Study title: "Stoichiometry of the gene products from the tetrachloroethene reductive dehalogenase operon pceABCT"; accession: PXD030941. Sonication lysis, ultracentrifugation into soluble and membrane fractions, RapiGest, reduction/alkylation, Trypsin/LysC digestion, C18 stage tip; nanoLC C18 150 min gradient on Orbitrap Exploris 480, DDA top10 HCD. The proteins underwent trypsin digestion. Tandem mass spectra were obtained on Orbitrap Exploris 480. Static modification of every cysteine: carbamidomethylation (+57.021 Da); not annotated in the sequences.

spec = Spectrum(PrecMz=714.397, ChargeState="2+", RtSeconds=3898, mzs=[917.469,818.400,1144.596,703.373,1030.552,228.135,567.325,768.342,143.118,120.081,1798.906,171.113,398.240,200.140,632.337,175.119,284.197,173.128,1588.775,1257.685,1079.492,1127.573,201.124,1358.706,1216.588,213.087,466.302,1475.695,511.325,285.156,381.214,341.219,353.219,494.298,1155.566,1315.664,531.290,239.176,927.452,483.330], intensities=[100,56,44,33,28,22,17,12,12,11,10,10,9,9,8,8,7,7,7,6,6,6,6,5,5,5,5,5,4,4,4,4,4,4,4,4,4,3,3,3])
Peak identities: 143.12 = a2 | 171.11 = b2 | 175.12 = y1 | 200.14 = IN-28 internal | 228.14 = IN internal | 284.20 = b3 | 341.22 = IIN internal | 381.21 = b4-17 | 398.24 = b4 | 483.33 = a5 | 494.30 = b5-17 | 511.33 = b5 | 531.29 = y4 | 632.34 = y5 | 703.37 = y6 | 818.40 = y7 | 917.47 = y8 | 1030.55 = y9 | 1127.57 = y10-17 | 1144.60 = y10 | 1257.69 = y11
Candidate sequences:
#1 GIINIVDATNIER (0.99)
Mods: none
Monoisotopic mass: 1426.7780 Da
Matched intensity: 75%
Bond coverage: 9 of 12
Order not shown by the fragments: G1-I2, N10-E12